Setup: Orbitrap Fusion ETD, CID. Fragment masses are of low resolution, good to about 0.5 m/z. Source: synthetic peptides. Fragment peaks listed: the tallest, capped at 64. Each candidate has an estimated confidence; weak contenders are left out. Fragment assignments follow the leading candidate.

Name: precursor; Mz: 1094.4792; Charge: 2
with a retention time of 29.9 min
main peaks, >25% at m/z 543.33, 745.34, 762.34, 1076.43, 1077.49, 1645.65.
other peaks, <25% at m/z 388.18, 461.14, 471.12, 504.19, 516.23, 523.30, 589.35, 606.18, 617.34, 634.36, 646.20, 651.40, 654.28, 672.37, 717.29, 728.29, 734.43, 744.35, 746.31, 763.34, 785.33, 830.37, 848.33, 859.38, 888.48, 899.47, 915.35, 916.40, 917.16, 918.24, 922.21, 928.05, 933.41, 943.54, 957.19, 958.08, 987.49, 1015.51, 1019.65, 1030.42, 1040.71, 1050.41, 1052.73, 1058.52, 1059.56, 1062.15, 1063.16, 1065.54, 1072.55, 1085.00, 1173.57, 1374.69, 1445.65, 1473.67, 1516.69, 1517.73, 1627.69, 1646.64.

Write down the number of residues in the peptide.
Residues: 21.

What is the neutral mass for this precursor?
That works out to 2186.944 Da: (m/z − 1.00728) × 2.

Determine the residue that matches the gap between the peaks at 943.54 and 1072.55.
The residue mass of glutamate (E) is 129.04, which matches the gap of 129.01.

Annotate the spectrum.
| m/z | ion |
|---|---|
| 672.37 | y6 |
| 943.54 | y9 +EAA |
| 1072.55 | y10 +E |
| 1173.57 | y11 +T |
| 1473.67 | y14 +DGQ |
| 830.37 | b8 |
| 1015.51 | b10 +GQ |
| 1374.69 | b13 +TEE |
| 1445.65 | b14 +A |
| 1516.69 | b15 +A |
| 654.28 | y6-H2O |
| 1627.69 | b16-H2O |
| 859.38 | a9 |
| 987.49 | a10 |
| 543.33 | y5 or b5 |
| 1645.65 | y16 or b16 |
| 1517.73 | b15+i |

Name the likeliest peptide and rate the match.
{"LEDGQTADGQTEEAAEPGEQL": 0.99}

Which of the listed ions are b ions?
b8, b10, b13, b14 and b15.